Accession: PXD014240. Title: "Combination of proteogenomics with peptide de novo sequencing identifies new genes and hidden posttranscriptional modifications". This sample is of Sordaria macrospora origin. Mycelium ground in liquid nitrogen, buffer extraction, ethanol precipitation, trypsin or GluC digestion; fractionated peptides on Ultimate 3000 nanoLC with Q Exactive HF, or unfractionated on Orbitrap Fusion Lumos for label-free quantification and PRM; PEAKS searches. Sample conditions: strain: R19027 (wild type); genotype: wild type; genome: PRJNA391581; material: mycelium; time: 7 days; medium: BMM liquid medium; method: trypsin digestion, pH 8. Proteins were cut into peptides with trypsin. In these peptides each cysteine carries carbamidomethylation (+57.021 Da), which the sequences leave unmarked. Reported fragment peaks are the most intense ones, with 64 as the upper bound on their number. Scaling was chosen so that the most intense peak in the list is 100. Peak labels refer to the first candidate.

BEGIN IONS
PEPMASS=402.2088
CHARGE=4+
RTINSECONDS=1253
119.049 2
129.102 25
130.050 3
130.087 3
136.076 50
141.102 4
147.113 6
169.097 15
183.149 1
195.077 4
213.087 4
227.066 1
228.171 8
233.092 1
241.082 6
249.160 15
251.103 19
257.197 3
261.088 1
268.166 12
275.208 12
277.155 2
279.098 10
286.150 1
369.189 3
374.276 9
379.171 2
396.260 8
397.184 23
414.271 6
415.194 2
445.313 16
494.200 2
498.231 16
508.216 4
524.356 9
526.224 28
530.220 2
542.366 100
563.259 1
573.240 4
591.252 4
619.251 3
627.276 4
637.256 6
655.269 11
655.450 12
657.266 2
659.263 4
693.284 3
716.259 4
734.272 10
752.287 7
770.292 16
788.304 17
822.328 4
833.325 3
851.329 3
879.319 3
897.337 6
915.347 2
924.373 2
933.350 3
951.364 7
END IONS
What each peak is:
ion	m/z
y1+	147.113
y2+	275.208
y3+	374.276
y4+	445.313
y5+	542.366
y6+	655.450
b3+	415.194
b6+	788.304
b7+	951.364
y1-H2O+	129.102
y1-NH3+	130.087
y2-H2O+	257.197
b2-H2O+	241.082
b3-H2O+	397.184
b4-H2O+	526.224
b5-H2O+	655.269
b6-H2O+	770.292
b7-H2O+	933.350
int(PA-CO)	141.102
int(PA)	169.097
int(VK)	228.171
int(YL-CO)	249.160
int(DY-CO)	251.103
int(PAV)	268.166
int(YL)	277.155
int(DY)	279.098
int(ER)	286.150
int(PAVK)	396.260
int(REED)	530.220
immonium Y	136.076
ID: EEREEDYLPAVKK, almost certain, 99%
Precursor error: +0.9 ppm
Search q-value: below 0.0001
Species: Sordaria macrospora